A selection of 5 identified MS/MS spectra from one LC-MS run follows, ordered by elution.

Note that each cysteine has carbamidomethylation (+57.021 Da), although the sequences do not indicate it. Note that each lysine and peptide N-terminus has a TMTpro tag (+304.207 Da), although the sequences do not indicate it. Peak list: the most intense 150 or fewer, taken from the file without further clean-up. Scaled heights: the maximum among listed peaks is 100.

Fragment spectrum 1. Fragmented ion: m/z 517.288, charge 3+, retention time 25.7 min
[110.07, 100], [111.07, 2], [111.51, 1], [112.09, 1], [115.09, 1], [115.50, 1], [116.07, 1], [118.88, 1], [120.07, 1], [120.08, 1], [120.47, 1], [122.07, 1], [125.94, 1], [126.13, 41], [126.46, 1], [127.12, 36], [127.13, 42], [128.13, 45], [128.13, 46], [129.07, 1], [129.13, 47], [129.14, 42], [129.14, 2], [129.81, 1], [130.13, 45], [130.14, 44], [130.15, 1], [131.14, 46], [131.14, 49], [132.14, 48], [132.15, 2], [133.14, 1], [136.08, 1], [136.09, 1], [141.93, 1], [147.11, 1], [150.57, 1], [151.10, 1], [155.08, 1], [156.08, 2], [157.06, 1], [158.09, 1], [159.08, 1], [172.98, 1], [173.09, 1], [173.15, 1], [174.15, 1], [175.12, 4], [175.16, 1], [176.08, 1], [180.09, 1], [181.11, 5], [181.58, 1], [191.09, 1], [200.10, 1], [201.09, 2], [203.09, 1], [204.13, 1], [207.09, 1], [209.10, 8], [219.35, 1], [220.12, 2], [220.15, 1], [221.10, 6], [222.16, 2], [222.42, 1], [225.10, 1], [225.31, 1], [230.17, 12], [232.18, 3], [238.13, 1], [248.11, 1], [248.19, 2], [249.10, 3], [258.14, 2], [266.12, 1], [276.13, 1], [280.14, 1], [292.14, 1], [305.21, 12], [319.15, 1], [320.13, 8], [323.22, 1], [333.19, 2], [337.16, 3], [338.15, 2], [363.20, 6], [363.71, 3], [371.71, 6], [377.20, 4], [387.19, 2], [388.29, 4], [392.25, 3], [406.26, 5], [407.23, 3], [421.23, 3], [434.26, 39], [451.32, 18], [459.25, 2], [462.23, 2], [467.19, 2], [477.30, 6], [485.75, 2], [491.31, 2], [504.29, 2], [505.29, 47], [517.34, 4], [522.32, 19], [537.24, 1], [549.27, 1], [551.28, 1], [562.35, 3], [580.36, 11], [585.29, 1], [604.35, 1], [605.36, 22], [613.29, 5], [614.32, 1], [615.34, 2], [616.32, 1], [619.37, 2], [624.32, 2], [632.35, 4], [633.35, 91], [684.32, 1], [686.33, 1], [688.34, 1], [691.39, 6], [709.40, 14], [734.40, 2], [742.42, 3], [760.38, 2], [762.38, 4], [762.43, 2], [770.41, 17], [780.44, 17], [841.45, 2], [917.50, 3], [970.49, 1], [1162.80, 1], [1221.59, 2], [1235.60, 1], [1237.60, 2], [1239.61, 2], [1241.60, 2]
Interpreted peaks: y1 +K 451.32; y2 +E 580.36; y3 +E 709.40; y4 +A 780.44; y5 +H 917.50; y5(2+) 459.25; b1 +E 434.26; b2 +A 505.29; b3 +Q 633.35; b4 +H 770.41; b5 +A 841.45; b5(2+) 421.23; b6 +E 970.49; b6(2+) 485.75; y2-H2O 562.35; y3-H2O 691.39; y4-H2O 762.43; b3-H2O 615.34; b3-NH3 616.32; b4-NH3(2+) 377.20; a1 406.26; a2 477.30; a3 605.36; a4 742.42; int. AE-CO 173.09; int. HA-CO 181.11; int. AQ 200.10; int. AE 201.09; int. HA 209.10; int. QH-CO 238.13; int. QH 266.12; int. HAE-H2O 320.13; int. AQH 337.16; int. HAE 338.15; int. HAEE 467.19; Imm-H 110.07; cleaved tag 305.21; tag reporter 126.13; tag reporter 127.12; tag reporter 127.13; tag reporter 128.13; tag reporter 128.13; tag reporter 129.13; tag reporter 129.14; tag reporter 129.14; tag reporter 130.13; tag reporter 130.14; tag reporter 130.15; tag reporter 131.14; tag reporter 131.14; tag reporter 132.14; tag reporter 132.15; tag reporter 133.14; Imm-H+i 111.07
Proposed peptide: EAQHAEEK (near certain)
Formula: C54[13C]14H110N14[15N]4O22
Calculated monoisotopic mass: 1548.8393 Da
Measured neutral mass: 1548.842 Da
Order not shown by the fragments: none

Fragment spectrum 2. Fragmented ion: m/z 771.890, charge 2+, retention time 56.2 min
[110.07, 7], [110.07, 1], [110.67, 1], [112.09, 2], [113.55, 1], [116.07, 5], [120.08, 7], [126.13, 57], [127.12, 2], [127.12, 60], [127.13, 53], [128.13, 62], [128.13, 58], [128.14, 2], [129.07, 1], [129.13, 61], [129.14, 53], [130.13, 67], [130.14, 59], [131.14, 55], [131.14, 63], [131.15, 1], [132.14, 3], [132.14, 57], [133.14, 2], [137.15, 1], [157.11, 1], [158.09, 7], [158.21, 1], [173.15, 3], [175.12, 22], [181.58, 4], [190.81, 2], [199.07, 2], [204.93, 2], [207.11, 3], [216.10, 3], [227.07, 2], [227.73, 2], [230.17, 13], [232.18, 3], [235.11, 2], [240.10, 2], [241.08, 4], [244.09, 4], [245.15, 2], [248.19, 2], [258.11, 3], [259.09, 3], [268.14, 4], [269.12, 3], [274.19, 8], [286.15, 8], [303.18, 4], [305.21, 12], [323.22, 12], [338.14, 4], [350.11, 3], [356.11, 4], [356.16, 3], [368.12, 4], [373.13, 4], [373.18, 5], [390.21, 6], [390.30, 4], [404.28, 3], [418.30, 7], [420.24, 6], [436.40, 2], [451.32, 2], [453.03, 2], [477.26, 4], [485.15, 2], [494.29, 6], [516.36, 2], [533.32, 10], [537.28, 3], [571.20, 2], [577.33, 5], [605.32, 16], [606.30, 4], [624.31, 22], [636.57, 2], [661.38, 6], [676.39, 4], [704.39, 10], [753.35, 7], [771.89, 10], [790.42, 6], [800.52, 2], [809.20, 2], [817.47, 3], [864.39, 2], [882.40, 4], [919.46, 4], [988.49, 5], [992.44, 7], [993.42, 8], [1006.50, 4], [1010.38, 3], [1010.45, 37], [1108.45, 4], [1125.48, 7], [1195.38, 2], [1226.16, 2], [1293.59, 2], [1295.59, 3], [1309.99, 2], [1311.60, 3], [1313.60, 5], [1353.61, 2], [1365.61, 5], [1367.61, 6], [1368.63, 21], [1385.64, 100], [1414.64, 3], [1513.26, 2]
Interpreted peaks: y1 +R 175.12; y2 +Q 303.18; y3 +S 390.21; y4 +F 537.28; y5 +S 624.31; y6 +E 753.35; y7 +E 882.40; y8 +Q 1010.45; y9 +D 1125.48; b1 +L 418.30; b2 +D 533.32; b3 +Q 661.38; b4 +E 790.42; b5 +E 919.46; b6 +S 1006.50; y1-H2O 157.11; y1-NH3 158.09; y2-NH3 286.15; y3-NH3 373.18; y5-H2O 606.30; y7-H2O 864.39; y8-H2O 992.44; y8-NH3 993.42; y9-NH3 1108.45; b6-H2O 988.49; a1 390.30; precursor(2+) 771.89; int. DQE 373.13; Imm-R-NH3 112.09; Imm-F 120.08; cleaved tag 305.21; tag reporter 126.13; tag reporter 127.12; tag reporter 127.12; tag reporter 127.13; tag reporter 128.13; tag reporter 128.13; tag reporter 128.14; tag reporter 129.13; tag reporter 129.14; tag reporter 130.13; tag reporter 130.14; tag reporter 131.14; tag reporter 131.14; tag reporter 131.15; tag reporter 132.14; tag reporter 132.14; tag reporter 133.14
Proposed peptide: LDQEESFSQR (near certain)
Formula: C59[13C]7H104N16[15N]2O24
Calculated monoisotopic mass: 1541.7646 Da
Measured neutral mass: 1541.765 Da
Order not shown by the fragments: none

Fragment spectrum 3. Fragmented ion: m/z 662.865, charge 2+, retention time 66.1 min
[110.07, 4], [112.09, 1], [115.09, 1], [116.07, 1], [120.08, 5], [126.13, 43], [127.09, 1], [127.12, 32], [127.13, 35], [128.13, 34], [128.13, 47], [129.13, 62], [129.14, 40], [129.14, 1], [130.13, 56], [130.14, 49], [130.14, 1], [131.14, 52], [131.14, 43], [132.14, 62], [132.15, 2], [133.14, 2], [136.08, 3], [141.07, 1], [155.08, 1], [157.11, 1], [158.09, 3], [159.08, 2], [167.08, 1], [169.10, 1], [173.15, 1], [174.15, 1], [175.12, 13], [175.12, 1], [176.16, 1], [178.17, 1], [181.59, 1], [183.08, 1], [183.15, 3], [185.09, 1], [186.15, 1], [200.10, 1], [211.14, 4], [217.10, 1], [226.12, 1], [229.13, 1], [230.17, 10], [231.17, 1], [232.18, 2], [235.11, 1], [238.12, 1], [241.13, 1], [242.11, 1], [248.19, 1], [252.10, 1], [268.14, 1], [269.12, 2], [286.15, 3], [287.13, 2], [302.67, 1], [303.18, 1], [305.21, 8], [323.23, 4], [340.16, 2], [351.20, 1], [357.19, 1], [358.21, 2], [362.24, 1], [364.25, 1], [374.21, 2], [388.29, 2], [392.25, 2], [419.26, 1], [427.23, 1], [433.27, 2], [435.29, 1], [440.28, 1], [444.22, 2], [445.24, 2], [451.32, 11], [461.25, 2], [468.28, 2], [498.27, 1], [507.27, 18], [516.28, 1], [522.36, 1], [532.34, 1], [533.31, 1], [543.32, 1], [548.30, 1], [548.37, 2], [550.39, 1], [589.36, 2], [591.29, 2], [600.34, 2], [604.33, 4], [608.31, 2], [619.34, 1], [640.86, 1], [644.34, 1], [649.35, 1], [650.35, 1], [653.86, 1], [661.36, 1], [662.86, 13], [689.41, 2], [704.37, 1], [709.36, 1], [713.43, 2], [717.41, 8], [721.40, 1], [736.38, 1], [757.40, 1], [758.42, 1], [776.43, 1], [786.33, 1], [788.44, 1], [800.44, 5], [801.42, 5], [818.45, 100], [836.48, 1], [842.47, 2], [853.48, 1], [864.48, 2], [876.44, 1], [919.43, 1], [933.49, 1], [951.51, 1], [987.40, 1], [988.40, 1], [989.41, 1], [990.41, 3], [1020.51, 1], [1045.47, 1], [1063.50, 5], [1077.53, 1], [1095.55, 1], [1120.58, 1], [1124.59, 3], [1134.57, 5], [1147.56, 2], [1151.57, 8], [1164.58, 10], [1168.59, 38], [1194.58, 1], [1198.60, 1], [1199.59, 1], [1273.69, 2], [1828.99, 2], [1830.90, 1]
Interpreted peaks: y1 +R 175.12; y2 +Q 303.18; y3 +A 374.21; y4 +S 461.25; y5 +F 608.31; y6 +L 721.40; y7 +P 818.45; y8 +D 933.49; b1 +S 392.25; b2 +D 507.27; b3 +P 604.33; b4 +L 717.41; b5 +F 864.48; b6 +S 951.51; y1-H2O 157.11; y1-NH3 158.09; y2-NH3 286.15; y3-NH3 357.19; y4-NH3 444.22; y5-NH3 591.29; y6-NH3 704.37; y7-H2O 800.44; y7-NH3 801.42; a1 364.25; a4 689.41; a5 836.48; precursor-H2O(2+) 653.86; precursor(2+) 662.86; int. SA-H2O 141.07; int. SA 159.08; int. PL-CO 183.15; int. AQ 200.10; int. PL 211.14; int. FS-H2O 217.10; int. FS 235.11; int. SAQ-H2O 269.12; int. SAQ 287.13; int. PLF 358.21; int. PLFS 445.24; int. PLFSA 516.28; int. PLFSAQ 644.34; Imm-R-NH3 112.09; Imm-F 120.08; cleaved tag 305.21; tag reporter 126.13; tag reporter 127.12; tag reporter 127.13; tag reporter 128.13; tag reporter 128.13; tag reporter 129.13; tag reporter 129.14; tag reporter 129.14; tag reporter 130.13; tag reporter 130.14; tag reporter 130.14; tag reporter 131.14; tag reporter 131.14; tag reporter 132.14; tag reporter 132.15; tag reporter 133.14
Proposed peptide: SDPLFSAQR (near certain)
Formula: C52[13C]7H94N14[15N]2O18
Calculated monoisotopic mass: 1323.7108 Da
Measured neutral mass: 1323.715 Da
Order not shown by the fragments: none

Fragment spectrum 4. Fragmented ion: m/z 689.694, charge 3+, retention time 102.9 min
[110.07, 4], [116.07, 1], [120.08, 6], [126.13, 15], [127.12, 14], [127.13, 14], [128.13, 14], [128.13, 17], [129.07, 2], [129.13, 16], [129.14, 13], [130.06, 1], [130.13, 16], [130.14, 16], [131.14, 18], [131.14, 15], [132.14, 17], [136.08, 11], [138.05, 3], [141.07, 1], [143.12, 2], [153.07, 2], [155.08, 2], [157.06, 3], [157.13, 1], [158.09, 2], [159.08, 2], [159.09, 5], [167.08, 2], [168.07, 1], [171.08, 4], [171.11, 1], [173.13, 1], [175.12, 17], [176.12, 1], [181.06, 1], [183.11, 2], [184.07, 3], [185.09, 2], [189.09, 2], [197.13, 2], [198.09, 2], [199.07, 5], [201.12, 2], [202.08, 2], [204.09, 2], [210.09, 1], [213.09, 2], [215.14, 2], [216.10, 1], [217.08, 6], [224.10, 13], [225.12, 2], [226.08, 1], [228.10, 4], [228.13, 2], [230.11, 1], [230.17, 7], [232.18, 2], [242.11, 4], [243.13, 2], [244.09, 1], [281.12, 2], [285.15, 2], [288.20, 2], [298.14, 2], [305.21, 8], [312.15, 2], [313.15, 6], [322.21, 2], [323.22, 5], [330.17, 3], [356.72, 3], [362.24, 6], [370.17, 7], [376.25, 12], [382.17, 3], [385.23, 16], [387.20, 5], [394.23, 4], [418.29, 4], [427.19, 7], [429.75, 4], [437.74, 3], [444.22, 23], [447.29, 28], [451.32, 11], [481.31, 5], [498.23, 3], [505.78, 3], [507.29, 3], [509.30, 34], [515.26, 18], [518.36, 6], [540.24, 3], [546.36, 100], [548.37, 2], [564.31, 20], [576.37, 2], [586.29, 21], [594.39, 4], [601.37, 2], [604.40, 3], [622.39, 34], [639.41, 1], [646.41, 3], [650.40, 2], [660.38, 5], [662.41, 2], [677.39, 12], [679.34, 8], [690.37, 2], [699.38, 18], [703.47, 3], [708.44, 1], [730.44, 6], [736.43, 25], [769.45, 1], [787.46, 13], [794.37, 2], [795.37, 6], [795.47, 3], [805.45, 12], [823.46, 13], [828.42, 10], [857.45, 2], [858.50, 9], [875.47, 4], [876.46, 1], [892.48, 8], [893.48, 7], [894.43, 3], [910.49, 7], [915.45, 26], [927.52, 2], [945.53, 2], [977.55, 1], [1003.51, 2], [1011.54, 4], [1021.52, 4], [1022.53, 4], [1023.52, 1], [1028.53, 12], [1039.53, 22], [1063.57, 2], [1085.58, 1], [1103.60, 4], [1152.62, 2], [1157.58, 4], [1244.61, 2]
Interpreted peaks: y1 +R 175.12; y3 +PD 387.20; y4 +G 444.22; y5 +A 515.26; y6 +A 586.29; y7 +L 699.38; y8 +E 828.42; y9 +S 915.45; y10 +L 1028.53; y11 +E 1157.58; y12 +S 1244.61; b1 +G 362.24; b2 +F 509.30; b3 +L 622.39; b4 +N 736.43; b5 +S 823.46; b6 +S 910.49; b7 +E 1039.53; b8 +L 1152.62; y1-NH3 158.09; y3-NH3 370.17; y4-NH3 427.19; y5-NH3 498.23; b5-H2O 805.45; b6-H2O 892.48; b7-H2O 1021.52; a2 481.31; a3 594.39; a4 708.44; a5 795.47; a7 1011.54; int. AG 129.07; int. GP 155.08; int. LS-CO 173.13; int. LS-H2O 183.11; int. NS-H2O 184.07; int. PD-CO 185.09; int. SE-CO 189.09; int. SE-H2O 199.07; int. LS 201.12; int. NS 202.08; int. PD 213.09; int. EL-CO 215.14; int. SE 217.08; int. EL-H2O 225.12; int. LN 228.13; int. EL 243.13; int. SEL-H2O 312.15; int. SEL 330.17; Imm-F 120.08; cleaved tag 305.21; tag reporter 126.13; tag reporter 127.12; tag reporter 127.13; tag reporter 128.13; tag reporter 128.13; tag reporter 129.13; tag reporter 129.14; tag reporter 130.13; tag reporter 130.14; tag reporter 131.14; tag reporter 131.14; tag reporter 132.14; y1+i 176.12; b7-H2O+i 1022.53
Proposed peptide: GFLNSSELSELAAGPDR (near certain)
Formula: C83[13C]7H144N22[15N]2O31
Calculated monoisotopic mass: 2066.0605 Da
Measured neutral mass: 2066.060 Da
Order not shown by the fragments: P15-D16

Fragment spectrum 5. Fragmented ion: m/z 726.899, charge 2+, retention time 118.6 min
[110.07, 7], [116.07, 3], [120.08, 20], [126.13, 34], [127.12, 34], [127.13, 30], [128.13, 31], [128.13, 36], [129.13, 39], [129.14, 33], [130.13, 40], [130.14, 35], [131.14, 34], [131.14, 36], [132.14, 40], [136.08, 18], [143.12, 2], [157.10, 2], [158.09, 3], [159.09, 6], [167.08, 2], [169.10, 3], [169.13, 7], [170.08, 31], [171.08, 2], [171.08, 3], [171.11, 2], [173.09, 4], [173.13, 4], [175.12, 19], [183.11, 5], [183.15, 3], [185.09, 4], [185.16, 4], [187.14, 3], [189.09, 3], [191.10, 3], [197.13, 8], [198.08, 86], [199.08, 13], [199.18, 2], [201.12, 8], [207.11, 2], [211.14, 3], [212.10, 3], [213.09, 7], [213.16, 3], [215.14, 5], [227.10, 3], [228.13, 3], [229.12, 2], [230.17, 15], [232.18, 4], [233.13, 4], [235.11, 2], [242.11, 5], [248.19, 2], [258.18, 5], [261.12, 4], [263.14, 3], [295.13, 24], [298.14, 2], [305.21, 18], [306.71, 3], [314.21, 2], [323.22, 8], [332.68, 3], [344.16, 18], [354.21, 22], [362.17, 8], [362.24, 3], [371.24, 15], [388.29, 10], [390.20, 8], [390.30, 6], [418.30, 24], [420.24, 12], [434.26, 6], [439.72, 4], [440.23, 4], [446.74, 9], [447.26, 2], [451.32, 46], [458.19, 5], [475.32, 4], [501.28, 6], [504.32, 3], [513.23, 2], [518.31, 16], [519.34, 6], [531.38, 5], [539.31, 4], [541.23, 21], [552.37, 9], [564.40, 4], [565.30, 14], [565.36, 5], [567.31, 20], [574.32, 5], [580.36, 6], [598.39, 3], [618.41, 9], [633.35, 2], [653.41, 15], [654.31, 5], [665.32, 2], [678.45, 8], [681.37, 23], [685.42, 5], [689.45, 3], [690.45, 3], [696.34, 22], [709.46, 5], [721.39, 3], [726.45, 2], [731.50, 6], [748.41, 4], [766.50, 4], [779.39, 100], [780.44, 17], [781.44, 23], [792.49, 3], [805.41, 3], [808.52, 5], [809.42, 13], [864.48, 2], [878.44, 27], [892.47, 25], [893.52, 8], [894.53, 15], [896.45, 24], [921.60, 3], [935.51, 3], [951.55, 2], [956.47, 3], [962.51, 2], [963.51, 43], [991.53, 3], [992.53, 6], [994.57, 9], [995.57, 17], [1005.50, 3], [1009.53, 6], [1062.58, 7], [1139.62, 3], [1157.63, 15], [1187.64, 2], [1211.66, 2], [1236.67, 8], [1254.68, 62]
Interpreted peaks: y2 +TA 191.10; b1 +D 420.24; b2 +F 567.31; b4 +PD 779.39; b5 +L 892.47; b6 +A 963.51; b7 +V 1062.58; y2-H2O 173.09; a2 539.31; a5 864.48; a6 935.51; Imm-F 120.08; cleaved tag 305.21; tag reporter 126.13; tag reporter 127.12; tag reporter 127.13; tag reporter 128.13; tag reporter 128.13; tag reporter 129.13; tag reporter 129.14; tag reporter 130.13; tag reporter 130.14; tag reporter 131.14; tag reporter 131.14; tag reporter 132.14
Proposed peptide: DFPDLAVLSTA (near certain)
Formula: C60[13C]7H106N12[15N]2O21
Calculated monoisotopic mass: 1451.7833 Da
Measured neutral mass: 1451.783 Da
Order not shown by the fragments: P3-D4, L8-S9, T10-A11

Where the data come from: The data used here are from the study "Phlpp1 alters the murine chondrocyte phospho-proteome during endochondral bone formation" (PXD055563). The sample under study is from Mus musculus. Cleaved with trypsin. These spectra were measured on Orbitrap Fusion Lumos.